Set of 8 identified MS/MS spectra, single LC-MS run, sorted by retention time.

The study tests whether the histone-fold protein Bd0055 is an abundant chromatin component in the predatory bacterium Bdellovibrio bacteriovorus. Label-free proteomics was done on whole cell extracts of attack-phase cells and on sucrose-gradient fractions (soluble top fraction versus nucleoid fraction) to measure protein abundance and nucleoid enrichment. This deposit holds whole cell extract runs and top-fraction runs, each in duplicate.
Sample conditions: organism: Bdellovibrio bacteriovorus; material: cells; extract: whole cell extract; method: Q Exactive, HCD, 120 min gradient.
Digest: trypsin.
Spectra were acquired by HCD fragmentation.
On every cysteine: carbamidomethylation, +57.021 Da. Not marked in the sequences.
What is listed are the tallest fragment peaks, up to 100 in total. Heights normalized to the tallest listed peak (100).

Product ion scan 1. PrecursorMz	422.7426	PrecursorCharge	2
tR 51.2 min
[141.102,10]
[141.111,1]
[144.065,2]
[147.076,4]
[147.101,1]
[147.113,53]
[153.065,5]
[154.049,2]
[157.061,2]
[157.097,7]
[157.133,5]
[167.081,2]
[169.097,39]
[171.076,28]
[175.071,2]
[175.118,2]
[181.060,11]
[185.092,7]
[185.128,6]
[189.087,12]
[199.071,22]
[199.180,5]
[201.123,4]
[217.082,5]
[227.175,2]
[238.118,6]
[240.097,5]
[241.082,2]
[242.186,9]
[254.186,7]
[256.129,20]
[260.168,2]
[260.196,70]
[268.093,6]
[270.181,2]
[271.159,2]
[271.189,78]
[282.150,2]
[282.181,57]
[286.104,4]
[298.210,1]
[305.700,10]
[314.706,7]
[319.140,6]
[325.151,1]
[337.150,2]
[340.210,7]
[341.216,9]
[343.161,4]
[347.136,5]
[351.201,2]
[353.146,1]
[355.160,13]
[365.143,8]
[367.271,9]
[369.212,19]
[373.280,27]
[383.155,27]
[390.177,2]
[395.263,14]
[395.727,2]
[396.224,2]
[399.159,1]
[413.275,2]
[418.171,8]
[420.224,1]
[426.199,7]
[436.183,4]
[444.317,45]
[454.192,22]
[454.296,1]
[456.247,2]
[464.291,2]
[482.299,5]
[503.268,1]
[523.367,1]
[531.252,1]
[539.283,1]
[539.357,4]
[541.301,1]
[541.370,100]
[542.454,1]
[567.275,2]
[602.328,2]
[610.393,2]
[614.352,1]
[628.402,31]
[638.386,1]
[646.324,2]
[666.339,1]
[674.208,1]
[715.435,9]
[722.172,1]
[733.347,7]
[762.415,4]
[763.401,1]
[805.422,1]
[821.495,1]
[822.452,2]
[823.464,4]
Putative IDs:
* ESSPAIIK (prob. 0.99)
PTMs: none
Monoisotopic mass: 843.4702 Da
Assigned peaks: int. PA-CO = 141.10, int. SS-CO = 147.08, y1 = 147.11, int. SS-H2O = 157.06, int. SP-CO = 157.10, int. AI-CO = 157.13, int. SP-H2O = 167.08, int. PA = 169.10, int. SS = 175.07, int. SP = 185.09, int. AI = 185.13, a2 = 189.09, b2-H2O = 199.07, int. II-CO = 199.18, b2 = 217.08, int. II = 227.18, int. SPA-H2O = 238.12, y2-H2O = 242.19, int. SPA = 256.13, y2 = 260.20, y5++ = 271.19, int. PAI = 282.18, b3-H2O = 286.10, int. AII = 298.21, y6-H2O++ = 305.70, y6++ = 314.71, int. SSPA = 343.16, int. SPAI = 369.21, y3 = 373.28, b4-H2O = 383.16, int. PAII = 395.26, y4 = 444.32, b5-H2O = 454.19, y5 = 541.37, b6-H2O = 567.28, y6-H2O = 610.39, y6 = 628.40, y7 = 715.44

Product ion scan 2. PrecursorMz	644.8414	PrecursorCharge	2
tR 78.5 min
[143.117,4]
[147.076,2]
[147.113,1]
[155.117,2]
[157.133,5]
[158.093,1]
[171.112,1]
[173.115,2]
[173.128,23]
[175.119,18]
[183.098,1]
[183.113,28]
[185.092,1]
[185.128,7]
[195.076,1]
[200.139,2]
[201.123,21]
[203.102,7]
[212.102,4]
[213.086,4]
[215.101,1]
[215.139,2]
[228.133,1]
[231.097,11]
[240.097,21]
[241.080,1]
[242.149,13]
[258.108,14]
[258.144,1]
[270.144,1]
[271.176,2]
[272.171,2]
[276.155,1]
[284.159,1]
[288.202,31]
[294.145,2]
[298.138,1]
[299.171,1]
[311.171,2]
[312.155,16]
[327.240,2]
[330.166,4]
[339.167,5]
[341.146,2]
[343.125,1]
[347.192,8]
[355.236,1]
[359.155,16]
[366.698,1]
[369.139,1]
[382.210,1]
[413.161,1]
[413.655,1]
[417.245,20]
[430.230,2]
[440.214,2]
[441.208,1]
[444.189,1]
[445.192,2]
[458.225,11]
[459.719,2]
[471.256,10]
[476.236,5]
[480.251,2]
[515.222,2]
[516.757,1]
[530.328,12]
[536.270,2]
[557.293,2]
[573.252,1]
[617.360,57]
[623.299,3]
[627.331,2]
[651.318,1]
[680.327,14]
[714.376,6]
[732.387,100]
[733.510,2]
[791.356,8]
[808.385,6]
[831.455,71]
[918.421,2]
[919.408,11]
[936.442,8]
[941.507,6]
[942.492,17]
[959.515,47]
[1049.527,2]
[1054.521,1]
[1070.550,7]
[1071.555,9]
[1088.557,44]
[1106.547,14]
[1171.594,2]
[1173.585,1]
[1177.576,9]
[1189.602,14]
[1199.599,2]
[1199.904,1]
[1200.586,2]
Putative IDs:
* VTEQVDSIEIR (prob. 0.99)
PTMs: none
Monoisotopic mass: 1287.6670 Da
Taxon: Bdellovibrio bacteriovorus
Assigned peaks: y1-NH3 = 158.09, a2 = 173.13, y1 = 175.12, b2-H2O = 183.11, int. QV-CO = 200.14, b2 = 201.12, int. TE-CO = 203.10, int. TE-H2O = 213.09, int. VD = 215.10, int. QV = 228.13, int. TE = 231.10, int. EQ-H2O = 240.10, int. EQ = 258.11, y2-NH3 = 271.18, y2 = 288.20, b3-H2O = 312.16, b3 = 330.17, int. TEQ-H2O = 341.15, int. TEQ = 359.16, y6++ = 366.70, y3 = 417.25, a4 = 430.23, b4-H2O = 440.21, int. DSIE = 445.19, b4 = 458.23, y8-H2O++ = 471.26, y4 = 530.33, y9-NH3++ = 536.27, b5 = 557.29, y5 = 617.36, y6-H2O = 714.38, y6 = 732.39, y7 = 831.46, y8-H2O = 941.51, y8-NH3 = 942.49, y8 = 959.52, y9-H2O = 1070.55, y9 = 1088.56, y10-H2O = 1171.59, y10 = 1189.60

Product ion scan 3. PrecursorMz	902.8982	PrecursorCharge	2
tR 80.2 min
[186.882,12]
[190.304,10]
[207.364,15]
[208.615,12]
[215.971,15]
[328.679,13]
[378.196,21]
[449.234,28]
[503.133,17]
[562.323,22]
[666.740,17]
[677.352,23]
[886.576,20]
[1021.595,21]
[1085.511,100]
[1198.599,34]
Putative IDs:
* NSM(ox)EELGSTYDIASGSK (prob. 0.90)
PTMs: oxidation on M3
Monoisotopic mass: 1803.7833 Da
Taxon: Bdellovibrio bacteriovorus
Assigned peaks: y4 = 378.20, y5 = 449.23, y6 = 562.32, y7 = 677.35, y11 = 1085.51, y12 = 1198.60

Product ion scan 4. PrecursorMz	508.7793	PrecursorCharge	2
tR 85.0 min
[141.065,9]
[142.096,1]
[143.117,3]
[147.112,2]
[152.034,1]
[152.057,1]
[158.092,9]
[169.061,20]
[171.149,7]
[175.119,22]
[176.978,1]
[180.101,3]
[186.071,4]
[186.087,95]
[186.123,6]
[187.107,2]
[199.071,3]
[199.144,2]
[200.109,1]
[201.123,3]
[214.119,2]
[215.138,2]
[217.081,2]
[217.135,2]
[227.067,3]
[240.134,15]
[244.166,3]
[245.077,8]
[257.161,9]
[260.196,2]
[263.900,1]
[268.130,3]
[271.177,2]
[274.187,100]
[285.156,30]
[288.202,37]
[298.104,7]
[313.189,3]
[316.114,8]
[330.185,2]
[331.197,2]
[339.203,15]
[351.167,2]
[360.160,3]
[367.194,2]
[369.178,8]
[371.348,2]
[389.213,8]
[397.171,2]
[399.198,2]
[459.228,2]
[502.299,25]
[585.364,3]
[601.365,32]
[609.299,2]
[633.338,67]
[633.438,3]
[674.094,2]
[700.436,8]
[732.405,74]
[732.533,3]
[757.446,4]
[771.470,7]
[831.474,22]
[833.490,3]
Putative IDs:
* ANVVMIDVR (prob. 0.99)
PTMs: none
Monoisotopic mass: 1015.5485 Da
Taxon: Bdellovibrio bacteriovorus
Assigned peaks: a2 = 158.09, b2-NH3 = 169.06, int. VV-CO = 171.15, y1 = 175.12, b2 = 186.09, int. NV-CO = 186.12, int. VV = 199.14, int. NV = 214.12, a3 = 257.16, b3-NH3 = 268.13, y2 = 274.19, b3 = 285.16, int. NVV = 313.19, int. VVM = 330.19, int. MID = 360.16, b4-NH3 = 367.19, y3 = 389.21, int. VMID = 459.23, y4 = 502.30, y5 = 633.34, y6 = 732.41, y7 = 831.47

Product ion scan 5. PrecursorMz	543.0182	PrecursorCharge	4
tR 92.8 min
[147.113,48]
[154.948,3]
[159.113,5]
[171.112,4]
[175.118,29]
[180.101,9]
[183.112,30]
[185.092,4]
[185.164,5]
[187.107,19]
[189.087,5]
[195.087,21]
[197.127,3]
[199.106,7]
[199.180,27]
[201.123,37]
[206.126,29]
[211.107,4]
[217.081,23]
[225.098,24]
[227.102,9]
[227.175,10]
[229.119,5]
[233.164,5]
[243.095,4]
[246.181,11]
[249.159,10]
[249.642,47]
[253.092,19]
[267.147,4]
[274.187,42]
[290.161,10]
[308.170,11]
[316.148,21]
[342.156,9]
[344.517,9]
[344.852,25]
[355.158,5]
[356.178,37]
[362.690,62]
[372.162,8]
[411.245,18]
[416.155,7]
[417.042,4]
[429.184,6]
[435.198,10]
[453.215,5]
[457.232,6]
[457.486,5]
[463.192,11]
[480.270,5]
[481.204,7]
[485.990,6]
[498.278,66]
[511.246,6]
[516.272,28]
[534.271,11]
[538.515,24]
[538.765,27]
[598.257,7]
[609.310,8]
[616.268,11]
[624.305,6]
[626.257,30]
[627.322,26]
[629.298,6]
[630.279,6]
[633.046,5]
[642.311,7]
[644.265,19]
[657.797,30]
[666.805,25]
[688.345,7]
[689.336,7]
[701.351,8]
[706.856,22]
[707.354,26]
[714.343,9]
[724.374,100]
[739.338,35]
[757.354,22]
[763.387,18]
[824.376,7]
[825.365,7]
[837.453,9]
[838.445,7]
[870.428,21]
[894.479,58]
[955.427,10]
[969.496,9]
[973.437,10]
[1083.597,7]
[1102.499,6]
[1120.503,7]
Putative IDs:
* EVDHYLFSFHGLPESHVR (prob. 0.99)
PTMs: none
Monoisotopic mass: 2168.0439 Da
Taxon: Bdellovibrio bacteriovorus
Assigned peaks: int. GL = 171.11, y1 = 175.12, int. ES-CO = 189.09, int. HG = 195.09, int. PE-CO = 199.11, a2 = 201.12, y3++ = 206.13, b2-H2O = 211.11, int. ES = 217.08, int. SH = 225.10, int. PE = 227.10, b2 = 229.12, y4++ = 249.64, int. DH = 253.09, y2 = 274.19, int. HGL = 308.17, a3 = 316.15, int. FHG = 342.16, y9+++ = 344.52, y6++ = 362.69, y3 = 411.25, int. DHY = 416.16, y15++++ = 457.23, y15++++ M+1 = 457.49, b4-H2O = 463.19, y4-H2O = 480.27, b4 = 481.20, y16++++ = 485.99, y4 = 498.28, y9++ = 516.27, p-H2O++++ = 538.52, p-NH3++++ = 538.77, y15+++ = 609.31, a5 = 616.27, b5-H2O = 626.26, y5 = 627.32, b5 = 644.27, b11-H2O++ = 657.80, b11++ = 666.81, y12++ = 706.86, y6-NH3 = 707.35, b12-H2O++ = 714.34, y6 = 724.37, b6-H2O = 739.34, b6 = 757.35, y7 = 837.45, y8 = 894.48, b8-H2O = 973.44, b9-H2O = 1120.50

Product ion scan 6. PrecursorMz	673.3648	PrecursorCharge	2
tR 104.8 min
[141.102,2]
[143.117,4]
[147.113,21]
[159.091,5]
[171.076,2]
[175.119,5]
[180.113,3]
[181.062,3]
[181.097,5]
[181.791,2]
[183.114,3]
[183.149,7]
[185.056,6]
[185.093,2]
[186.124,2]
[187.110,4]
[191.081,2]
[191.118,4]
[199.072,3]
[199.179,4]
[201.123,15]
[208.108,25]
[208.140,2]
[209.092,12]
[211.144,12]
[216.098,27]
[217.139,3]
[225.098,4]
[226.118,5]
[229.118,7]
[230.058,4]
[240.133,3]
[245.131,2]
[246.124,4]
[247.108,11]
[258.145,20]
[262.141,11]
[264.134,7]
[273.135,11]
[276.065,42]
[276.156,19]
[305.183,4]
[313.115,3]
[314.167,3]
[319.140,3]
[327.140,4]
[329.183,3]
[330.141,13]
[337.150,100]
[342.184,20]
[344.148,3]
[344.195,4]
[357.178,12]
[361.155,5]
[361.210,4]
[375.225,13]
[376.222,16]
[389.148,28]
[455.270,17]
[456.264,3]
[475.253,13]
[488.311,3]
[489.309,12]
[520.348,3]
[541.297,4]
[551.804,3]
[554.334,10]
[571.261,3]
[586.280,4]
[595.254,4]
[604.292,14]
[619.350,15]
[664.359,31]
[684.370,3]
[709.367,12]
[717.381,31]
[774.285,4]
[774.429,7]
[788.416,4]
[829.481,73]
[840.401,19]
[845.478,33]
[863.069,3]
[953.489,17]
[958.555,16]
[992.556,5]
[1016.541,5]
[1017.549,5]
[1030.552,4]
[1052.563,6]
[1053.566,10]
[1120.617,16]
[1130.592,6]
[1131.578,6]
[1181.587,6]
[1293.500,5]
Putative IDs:
* QPQYPIMLVEK (prob. 0.99)
PTMs: none
Monoisotopic mass: 1344.7112 Da
Assigned peaks: y1 = 147.11, int. PI-CO = 183.15, int. VE-CO = 201.12, b2-H2O = 208.11, b2-NH3 = 209.09, int. PI = 211.14, int. IM-CO = 217.14, b2 = 226.12, int. VE = 229.12, int. IM = 245.13, y2-H2O = 258.15, y2 = 276.16, b3-NH3 = 337.15, int. PIM = 342.18, y3 = 375.23, int. PIML = 455.27, y4 = 488.31, y9-H2O++ = 551.80, y5 = 619.35, p-H2O++ = 664.36, b6-H2O = 709.37, y7 = 829.48, b7-H2O = 840.40, b8-H2O = 953.49, y8 = 992.56, b9-H2O = 1052.56, y9 = 1120.62, b10-H2O = 1181.59
Probable second peptide in the scan: CDIIAEGVIAASK (2+, m/z 673.85): b2 = 276.07, y3 = 305.18, y4 = 376.22, b3 = 389.15, y9 = 845.48, y10 = 958.56

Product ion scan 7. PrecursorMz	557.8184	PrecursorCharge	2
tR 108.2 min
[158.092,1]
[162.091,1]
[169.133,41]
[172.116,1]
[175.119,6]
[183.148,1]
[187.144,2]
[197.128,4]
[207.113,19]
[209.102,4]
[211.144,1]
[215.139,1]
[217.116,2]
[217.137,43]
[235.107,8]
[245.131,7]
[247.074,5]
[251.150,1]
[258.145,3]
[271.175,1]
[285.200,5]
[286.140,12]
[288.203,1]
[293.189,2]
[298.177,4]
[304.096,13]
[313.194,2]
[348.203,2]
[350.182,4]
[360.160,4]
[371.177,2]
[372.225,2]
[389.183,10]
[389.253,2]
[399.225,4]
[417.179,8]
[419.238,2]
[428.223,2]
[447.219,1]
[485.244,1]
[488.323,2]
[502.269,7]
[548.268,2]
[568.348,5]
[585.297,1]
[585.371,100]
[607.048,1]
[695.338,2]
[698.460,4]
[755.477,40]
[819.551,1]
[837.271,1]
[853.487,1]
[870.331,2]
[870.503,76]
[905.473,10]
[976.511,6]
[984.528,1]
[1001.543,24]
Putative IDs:
* IMDGLPVTIR (prob. 0.99)
PTMs: none
Monoisotopic mass: 1113.6216 Da
Assigned peaks: y1-NH3 = 158.09, int. PV-CO = 169.13, y1 = 175.12, int. LP-CO = 183.15, int. TI-CO = 187.14, int. PV = 197.13, int. LP = 211.14, int. TI = 215.14, a2 = 217.14, b2 = 245.13, int. MD = 247.07, y2-NH3 = 271.18, int. DGL = 286.14, y2 = 288.20, y5++ = 293.19, int. PVT = 298.18, int. MDG = 304.10, b3 = 360.16, y3-NH3 = 372.23, a4 = 389.18, y3 = 389.25, b4 = 417.18, y4 = 488.32, y5-NH3 = 568.35, y5 = 585.37, y6 = 698.46, y7 = 755.48, y8 = 870.50, y9 = 1001.54
Probable second peptide in the scan: SFIPLHAPIFTGNEK (3+, m/z 557.64): b2 = 235.11, y4 = 447.22, y5 = 548.27, y6 = 695.34, y8 = 905.47, y9 = 976.51

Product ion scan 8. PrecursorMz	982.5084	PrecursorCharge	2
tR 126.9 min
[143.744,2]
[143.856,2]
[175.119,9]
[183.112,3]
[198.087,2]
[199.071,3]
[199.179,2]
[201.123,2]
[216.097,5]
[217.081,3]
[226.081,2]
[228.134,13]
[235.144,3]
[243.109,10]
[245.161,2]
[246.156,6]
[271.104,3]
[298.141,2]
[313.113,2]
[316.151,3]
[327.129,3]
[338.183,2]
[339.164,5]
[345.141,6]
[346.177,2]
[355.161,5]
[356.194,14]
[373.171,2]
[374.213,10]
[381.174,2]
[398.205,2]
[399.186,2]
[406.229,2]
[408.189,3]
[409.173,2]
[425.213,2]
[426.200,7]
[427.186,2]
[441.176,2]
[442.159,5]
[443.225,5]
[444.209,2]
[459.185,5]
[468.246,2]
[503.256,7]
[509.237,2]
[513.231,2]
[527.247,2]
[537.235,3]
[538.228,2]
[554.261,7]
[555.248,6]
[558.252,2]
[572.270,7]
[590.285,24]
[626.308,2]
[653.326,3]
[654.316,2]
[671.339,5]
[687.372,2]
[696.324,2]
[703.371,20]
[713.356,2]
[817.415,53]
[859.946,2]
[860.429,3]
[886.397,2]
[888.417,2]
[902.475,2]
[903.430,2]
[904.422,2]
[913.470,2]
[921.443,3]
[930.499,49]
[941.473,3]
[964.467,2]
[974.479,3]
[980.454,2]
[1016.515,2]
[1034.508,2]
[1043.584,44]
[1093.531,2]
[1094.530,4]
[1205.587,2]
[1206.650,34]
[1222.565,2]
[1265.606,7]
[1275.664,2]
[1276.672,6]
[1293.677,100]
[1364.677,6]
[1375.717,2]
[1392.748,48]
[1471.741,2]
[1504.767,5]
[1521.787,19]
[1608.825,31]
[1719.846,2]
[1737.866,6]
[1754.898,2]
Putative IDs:
* LNQSEVSYLLNLSEQAR (prob. 0.99)
PTMs: none
Monoisotopic mass: 1963.0011 Da
Taxon: Bdellovibrio bacteriovorus
Assigned peaks: y1 = 175.12, int. LS-H2O = 183.11, int. QS-H2O = 198.09, int. SE-H2O = 199.07, int. LS = 201.12, int. QS = 216.10, int. SE = 217.08, b2 = 228.13, int. NQ = 243.11, y2 = 246.16, int. SEV-H2O = 298.14, int. SEV = 316.15, int. QSE-H2O = 327.13, b3-H2O = 338.18, b3-NH3 = 339.16, int. QSE = 345.14, b3 = 356.19, y3 = 374.21, b4-H2O = 425.21, b4-NH3 = 426.20, b4 = 443.23, int. QSEV = 444.21, int. NQSE = 459.19, y4 = 503.26, b5-H2O = 554.26, b5-NH3 = 555.25, b5 = 572.27, y5 = 590.29, b6-H2O = 653.33, b6-NH3 = 654.32, b6 = 671.34, y6 = 703.37, y7 = 817.42, y15-H2O++ = 859.95, y15-NH3++ = 860.43, b8-H2O = 903.43, y8-NH3 = 913.47, y8 = 930.50, b9-H2O = 1016.52, b9 = 1034.51, y9 = 1043.58, y10 = 1206.65, y11-H2O = 1275.66, y11 = 1293.68, y12-NH3 = 1375.72, y12 = 1392.75, y13-NH3 = 1504.77, y13 = 1521.79, y14 = 1608.83, y15-NH3 = 1719.85